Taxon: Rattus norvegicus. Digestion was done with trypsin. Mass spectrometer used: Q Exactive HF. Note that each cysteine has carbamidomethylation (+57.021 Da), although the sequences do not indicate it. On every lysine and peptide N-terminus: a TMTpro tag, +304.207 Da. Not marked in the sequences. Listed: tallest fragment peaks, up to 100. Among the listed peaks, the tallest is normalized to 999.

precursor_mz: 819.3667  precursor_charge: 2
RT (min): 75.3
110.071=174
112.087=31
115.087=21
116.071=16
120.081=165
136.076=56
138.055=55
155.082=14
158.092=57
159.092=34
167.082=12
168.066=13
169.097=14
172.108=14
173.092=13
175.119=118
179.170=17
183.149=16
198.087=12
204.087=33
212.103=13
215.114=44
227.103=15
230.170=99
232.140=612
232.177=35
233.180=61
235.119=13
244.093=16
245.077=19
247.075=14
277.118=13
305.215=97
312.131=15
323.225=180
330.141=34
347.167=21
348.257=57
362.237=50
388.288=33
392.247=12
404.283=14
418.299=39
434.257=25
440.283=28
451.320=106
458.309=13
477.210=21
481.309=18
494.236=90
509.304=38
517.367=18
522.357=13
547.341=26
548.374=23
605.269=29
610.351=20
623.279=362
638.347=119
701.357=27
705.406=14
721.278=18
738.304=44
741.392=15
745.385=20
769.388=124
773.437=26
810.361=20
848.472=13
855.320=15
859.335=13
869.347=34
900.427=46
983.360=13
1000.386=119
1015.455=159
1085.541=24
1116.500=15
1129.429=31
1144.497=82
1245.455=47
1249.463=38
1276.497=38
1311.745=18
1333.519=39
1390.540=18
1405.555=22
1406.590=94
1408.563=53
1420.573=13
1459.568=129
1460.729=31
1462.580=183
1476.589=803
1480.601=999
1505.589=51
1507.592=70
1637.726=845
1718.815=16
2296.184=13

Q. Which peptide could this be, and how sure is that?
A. GFEMMDEFDGR 0.99

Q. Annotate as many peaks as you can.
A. Imm-R-NH3 (112.087) | Imm-F (120.081) | y_1-NH3 (158.092) | y_1 (175.119) | y_2-NH3 (215.114) | y_2 (232.140) | tag ion (305.215) | y_3-NH3 (330.141) | y_3 (347.167) | b_1 (362.237) | y_4-NH3 (477.210) | a_2 (481.309) | y_4 (494.236) | b_2 (509.304) | y_5-H2O (605.269) | a_3 (610.351) | y_5 (623.279) | b_3 (638.347) | y_6-NH3 (721.278) | y_6 (738.304) | a_4 (741.392) | b_4 (769.388) | prec-H2O^2 (810.361) | y_7 (869.347) | b_5 (900.427) | y_8-NH3 (983.360) | y_8 (1000.386) | b_6 (1015.455) | a_7 (1116.500) | y_9 (1129.429) | b_7 (1144.497) | y_10 (1276.497) | b_9 (1406.590) | prec (1637.726)

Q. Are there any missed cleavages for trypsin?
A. Count: 0.